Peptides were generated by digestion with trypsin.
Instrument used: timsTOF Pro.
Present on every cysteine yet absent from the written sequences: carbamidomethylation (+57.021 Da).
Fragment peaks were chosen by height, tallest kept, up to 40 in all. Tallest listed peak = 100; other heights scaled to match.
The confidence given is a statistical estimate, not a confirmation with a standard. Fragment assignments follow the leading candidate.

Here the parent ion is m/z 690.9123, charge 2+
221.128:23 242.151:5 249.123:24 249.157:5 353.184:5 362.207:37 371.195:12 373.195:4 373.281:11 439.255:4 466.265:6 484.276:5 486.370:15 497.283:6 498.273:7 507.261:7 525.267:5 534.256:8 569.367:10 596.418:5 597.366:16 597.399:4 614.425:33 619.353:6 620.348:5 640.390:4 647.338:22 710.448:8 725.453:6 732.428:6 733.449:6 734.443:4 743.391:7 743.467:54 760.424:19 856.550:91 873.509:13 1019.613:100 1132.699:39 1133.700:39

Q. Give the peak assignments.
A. 373.281 -> y3 +LLK | 486.370 -> y4 +L | 614.425 -> y5 +Q | 743.467 -> y6 +E | 856.550 -> y7 +L | 1019.613 -> y8 +Y | 1132.699 -> y9 +L | 640.390 -> y10(2+) +F | 249.123 -> b2 +TF | 362.207 -> b3 +L | 525.267 -> b4 +Y | 597.399 -> y5-NH3 | 725.453 -> y6-H2O | 507.261 -> b4-H2O | 620.348 -> b5-H2O | 221.128 -> a2 | 242.151 -> int QL | 353.184 -> int LEQ-H2O | 371.195 -> int LEQ | 484.276 -> int LEQL | 534.256 -> int YLEQ | 1133.700 -> y9 isotope

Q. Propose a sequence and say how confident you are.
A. TFLYLEQLLLK
ID confidence: 0.99

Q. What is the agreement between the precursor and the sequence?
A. m/z (calc) = 690.9105; error = +2.6 ppm.

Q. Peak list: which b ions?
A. b2, b3 and b4.

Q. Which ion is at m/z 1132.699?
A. m/z 1132.699 is identified as y9, representing the last 9 residues (LYLEQLLLK), charge 1+.